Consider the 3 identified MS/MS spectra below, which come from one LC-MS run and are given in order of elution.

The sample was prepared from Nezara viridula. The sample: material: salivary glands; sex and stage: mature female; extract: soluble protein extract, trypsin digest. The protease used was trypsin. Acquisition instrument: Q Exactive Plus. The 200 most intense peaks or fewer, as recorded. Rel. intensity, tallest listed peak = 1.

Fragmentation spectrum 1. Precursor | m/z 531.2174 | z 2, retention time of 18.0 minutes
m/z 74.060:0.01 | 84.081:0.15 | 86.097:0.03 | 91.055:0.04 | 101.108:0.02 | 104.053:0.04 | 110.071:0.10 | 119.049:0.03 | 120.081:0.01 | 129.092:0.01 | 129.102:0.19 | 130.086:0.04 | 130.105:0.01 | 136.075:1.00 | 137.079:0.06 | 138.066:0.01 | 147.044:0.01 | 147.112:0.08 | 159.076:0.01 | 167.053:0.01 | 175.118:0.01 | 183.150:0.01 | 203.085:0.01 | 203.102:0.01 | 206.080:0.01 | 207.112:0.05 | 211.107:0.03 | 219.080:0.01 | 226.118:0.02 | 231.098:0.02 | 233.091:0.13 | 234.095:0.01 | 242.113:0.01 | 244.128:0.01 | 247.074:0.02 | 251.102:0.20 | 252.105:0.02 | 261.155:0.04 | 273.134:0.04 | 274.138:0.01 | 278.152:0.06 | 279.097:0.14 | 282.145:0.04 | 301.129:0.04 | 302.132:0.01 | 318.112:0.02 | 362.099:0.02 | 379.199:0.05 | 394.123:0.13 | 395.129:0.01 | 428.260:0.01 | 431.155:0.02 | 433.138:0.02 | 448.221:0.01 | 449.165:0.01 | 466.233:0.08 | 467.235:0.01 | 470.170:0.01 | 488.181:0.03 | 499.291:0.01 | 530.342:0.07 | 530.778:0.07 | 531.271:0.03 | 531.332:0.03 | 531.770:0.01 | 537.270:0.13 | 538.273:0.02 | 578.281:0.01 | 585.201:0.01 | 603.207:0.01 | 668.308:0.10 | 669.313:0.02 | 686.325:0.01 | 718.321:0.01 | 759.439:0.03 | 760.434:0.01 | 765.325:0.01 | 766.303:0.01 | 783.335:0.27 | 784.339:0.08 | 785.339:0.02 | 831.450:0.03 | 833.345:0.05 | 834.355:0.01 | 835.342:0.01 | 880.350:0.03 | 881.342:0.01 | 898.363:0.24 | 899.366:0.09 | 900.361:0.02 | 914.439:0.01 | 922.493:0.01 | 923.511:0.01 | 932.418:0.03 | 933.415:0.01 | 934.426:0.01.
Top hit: YDDMASTMK
Certainty: secure, 99%
Other possibilities: -
Cleavages seen: 8 of 8
Organism: Nezara viridula
Peaks accounted for: 136.075 imm. Y | 783.335 y7 | 898.363 y8 | 251.102 a2 | 129.102 y1-H2O | 84.081 imm. K-NH3 | 279.097 b2 | 394.123 b3 | 537.270 y5 | 668.308 y6 | 899.366 y8 iso1 | 784.339 y7 iso1 | 466.233 y4 | 147.112 y1 | 278.152 y2 | 137.079 imm. Y iso1 | 379.199 y3 | 130.086 y1-NH3 | 104.053 imm. M | 880.350 y8-H2O | 785.339 y7 iso2 | 433.138 internal DDMA | 538.273 y5 iso1 | 669.313 y6 iso1 | 318.112 internal DMA | 252.105 a2 iso1 | 101.108 imm. K | 247.074 internal DM | 362.099 internal DDM | 395.129 b3 iso1 | 881.342 y8-NH3 | 130.105 y1-H2O iso1 | 467.235 y4 iso1 | 448.221 y4-H2O | 765.325 y7-H2O | 766.303 y7-NH3 | 74.060 imm. T | 219.080 internal DM-CO | 203.085 internal MA | 159.076 internal AS

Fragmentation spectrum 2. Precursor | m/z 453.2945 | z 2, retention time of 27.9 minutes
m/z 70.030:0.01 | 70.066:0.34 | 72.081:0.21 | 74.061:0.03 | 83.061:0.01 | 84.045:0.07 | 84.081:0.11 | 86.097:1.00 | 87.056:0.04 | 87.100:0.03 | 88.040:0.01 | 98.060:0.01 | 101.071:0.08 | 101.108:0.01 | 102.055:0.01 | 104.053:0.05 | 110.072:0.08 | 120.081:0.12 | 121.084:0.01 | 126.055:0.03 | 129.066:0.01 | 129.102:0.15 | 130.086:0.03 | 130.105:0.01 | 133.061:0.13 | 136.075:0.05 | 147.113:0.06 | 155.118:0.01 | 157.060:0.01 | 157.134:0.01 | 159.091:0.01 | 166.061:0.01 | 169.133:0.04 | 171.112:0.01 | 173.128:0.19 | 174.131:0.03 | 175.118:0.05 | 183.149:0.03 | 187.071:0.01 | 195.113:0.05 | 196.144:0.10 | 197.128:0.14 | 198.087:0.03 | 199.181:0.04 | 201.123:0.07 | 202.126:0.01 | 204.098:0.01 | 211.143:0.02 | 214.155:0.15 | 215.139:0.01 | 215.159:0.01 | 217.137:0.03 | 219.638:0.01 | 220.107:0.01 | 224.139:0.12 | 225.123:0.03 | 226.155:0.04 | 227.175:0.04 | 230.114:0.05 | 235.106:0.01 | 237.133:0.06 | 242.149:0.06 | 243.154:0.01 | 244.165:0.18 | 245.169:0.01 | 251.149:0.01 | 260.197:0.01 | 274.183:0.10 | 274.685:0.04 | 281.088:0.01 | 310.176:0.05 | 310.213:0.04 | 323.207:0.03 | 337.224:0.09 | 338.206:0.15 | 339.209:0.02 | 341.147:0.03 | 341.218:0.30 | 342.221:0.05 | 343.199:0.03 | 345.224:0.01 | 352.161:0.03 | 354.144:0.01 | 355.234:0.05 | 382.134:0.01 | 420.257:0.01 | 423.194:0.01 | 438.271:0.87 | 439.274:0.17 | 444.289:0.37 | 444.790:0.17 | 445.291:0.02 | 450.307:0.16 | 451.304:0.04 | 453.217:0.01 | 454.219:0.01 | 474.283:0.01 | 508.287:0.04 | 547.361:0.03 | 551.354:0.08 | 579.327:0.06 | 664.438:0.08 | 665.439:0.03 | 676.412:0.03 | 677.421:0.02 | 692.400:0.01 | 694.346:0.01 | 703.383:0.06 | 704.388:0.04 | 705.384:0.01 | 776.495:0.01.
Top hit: QLLLPPPK
Certainty: secure, 99%
Other possibilities: -
Cleavages seen: 6 of 7
Organism: Nezara viridula
Peaks accounted for: 86.097 imm. L/I | 438.271 y4 | 444.289 p-H2O++ | 70.066 imm. P | 341.218 y3 | 244.165 y2 | 444.790 p-H2O++ iso1 | 439.274 y4 iso1 | 450.307 b4-H2O | 129.102 y1-H2O | 338.206 b3-NH3 | 214.155 a2 | 224.139 b2-H2O | 84.081 imm. K-NH3 | 337.224 b3-H2O | 101.071 a1 | 551.354 y5 | 664.438 y6 | 84.045 imm. Q-NH3 | 147.113 y1 | 242.149 b2 | 195.113 internal PP | 355.234 b3 | 342.221 y3 iso1 | 199.181 internal LL-CO | 226.155 y2-H2O | 227.175 internal LL | 183.149 internal LP-CO | 323.207 y3-H2O | 130.086 y1-NH3 | 225.123 b2-NH3 | 87.100 imm. L/I iso1 | 547.361 b5-H2O | 665.439 y6 iso1 | 211.143 internal LP | 339.209 b3-NH3 iso1 | 445.291 p-H2O++ iso2 | 215.159 a2 iso1 | 420.257 y4-H2O | 130.105 y1-H2O iso1 | 245.169 y2 iso1 | 219.638 y4++ | 101.108 imm. K | 243.154 b2 iso1

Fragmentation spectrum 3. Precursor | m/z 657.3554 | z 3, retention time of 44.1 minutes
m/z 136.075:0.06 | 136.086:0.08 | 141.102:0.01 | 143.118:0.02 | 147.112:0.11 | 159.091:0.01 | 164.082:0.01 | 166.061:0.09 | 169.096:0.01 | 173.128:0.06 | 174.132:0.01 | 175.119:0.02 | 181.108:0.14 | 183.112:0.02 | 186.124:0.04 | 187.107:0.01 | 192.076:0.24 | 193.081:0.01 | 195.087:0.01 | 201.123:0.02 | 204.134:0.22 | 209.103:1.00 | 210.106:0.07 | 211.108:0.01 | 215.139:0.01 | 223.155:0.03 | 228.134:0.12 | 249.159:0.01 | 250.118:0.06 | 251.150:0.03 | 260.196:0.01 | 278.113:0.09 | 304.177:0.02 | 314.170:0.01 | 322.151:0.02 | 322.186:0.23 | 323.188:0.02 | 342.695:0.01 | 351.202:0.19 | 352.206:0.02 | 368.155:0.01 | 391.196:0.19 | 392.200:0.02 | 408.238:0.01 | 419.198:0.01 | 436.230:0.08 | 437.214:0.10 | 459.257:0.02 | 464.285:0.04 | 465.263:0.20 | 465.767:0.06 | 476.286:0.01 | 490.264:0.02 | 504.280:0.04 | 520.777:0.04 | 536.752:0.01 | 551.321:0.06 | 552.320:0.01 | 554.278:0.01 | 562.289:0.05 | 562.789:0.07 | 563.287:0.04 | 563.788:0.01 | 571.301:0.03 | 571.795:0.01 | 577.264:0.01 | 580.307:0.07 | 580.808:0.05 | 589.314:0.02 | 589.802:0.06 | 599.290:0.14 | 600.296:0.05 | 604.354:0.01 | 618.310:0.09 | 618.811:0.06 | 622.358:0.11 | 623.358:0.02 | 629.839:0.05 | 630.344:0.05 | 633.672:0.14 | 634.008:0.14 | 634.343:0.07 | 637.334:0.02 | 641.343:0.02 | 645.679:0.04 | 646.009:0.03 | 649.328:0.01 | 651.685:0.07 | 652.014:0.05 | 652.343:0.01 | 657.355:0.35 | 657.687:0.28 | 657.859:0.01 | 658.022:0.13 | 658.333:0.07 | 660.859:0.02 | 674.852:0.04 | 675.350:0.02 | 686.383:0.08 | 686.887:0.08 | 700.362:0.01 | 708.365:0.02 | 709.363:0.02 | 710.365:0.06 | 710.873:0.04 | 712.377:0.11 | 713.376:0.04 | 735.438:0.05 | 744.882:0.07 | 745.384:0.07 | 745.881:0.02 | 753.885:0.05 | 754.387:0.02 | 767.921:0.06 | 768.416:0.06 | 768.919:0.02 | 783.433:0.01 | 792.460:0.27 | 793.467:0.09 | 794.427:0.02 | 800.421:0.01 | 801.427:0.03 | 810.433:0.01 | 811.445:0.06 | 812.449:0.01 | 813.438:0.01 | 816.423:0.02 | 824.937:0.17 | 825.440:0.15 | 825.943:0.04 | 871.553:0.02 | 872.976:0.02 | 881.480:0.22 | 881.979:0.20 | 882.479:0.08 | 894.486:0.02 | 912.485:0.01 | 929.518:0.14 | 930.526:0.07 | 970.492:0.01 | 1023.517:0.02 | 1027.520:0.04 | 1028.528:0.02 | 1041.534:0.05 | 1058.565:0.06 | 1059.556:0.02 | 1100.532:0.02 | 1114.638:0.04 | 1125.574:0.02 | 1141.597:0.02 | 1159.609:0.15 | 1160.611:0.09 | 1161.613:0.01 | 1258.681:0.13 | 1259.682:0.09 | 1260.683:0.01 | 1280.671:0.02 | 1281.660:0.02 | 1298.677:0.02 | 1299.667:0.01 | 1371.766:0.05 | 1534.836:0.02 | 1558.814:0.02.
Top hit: AHINYIVTEHGIASLFGK
Certainty: secure, 99%
Other possibilities: -
Cleavages seen: 17 of 17
Organism: Nezara viridula
Peaks accounted for: 209.103 b2 | 657.355 p+++ | 657.687 p+++ iso1 | 792.460 y8 | 322.186 b3 | 881.480 y16++ | 204.134 y2 | 465.263 y9++ | 881.979 y16++ iso1 | 391.196 internal INY | 351.202 y3 | 824.937 y15++ | 1159.609 y11 | 825.440 y15++ iso1 | 181.108 a2 | 633.672 y17+++ | 634.008 y17+++ iso1 | 599.290 b5 | 929.518 y9 | 658.022 p+++ iso2 | 1258.681 y12 | 228.134 internal IN | 712.377 b6 | 147.112 y1 | 622.358 y6 | 437.214 internal EHGI | 1160.611 y11 iso1 | 793.467 y8 iso1 | 1259.682 y12 iso1 | 278.113 internal NY | 618.310 b11++ | 882.479 y16++ iso2 | 436.230 b4 | 686.383 y13++ | 686.887 y13++ iso1 | 744.882 b14-H2O++ | 930.526 y9 iso1 | 634.343 y17+++ iso2 | 210.106 b2 iso1 | 745.384 b14-H2O++ iso1 | 580.307 y11++ | 767.921 y14++ | 768.416 y14++ iso1 | 551.321 y5 | 710.365 b13++ | 173.128 internal VT-CO | 465.767 y9++ iso1 | 136.075 imm. Y | 589.802 b10++ | 250.118 internal NY-CO | 1058.565 y10 | 618.811 b11++ iso1 | 811.445 b7 | 629.839 y12++ | 753.885 b14++ | 600.296 b5 iso1 | 1041.534 b9 | 735.438 y7 | 630.344 y12++ iso1 | 1371.766 y13 | 580.808 y11++ iso1 | 713.376 b6 iso1 | 674.852 b12++ | 186.124 y2-H2O | 464.285 y4 | 504.280 internal INYI | 825.943 y15++ iso2 | 520.777 y10-H2O++ | 710.873 b13++ iso1 | 251.150 internal HI | 571.301 y11-H2O++ | 223.155 internal HI-CO | 801.427 b15-H2O++ | 490.264 internal NYIV | 201.123 internal VT | 745.881 b14-H2O++ iso2 | 1023.517 b9-H2O | 1534.836 y14 | 352.206 y3 iso1 | 1141.597 y11-H2O | 894.486 b8-H2O | 392.200 internal INY iso1 | 323.188 b3 iso1 | 304.177 b3-H2O | 183.112 internal VT-H2O | 623.358 y6 iso1 | 768.919 y14++ iso2 | 675.350 b12++ iso1 | 754.387 b14++ iso1 | 816.423 y15-NH3++ | 912.485 b8 | 810.433 b15++ | 195.087 internal HG | 1161.613 y11 iso2 | 1260.683 y12 iso2 | 812.449 b7 iso1 | 211.108 b2 iso2 | 571.795 y11-NH3++ | 552.320 y5 iso1 | 187.107 y2-NH3 | 368.155 internal TEH | 419.198 b4-NH3 | 174.132 internal VT-CO iso1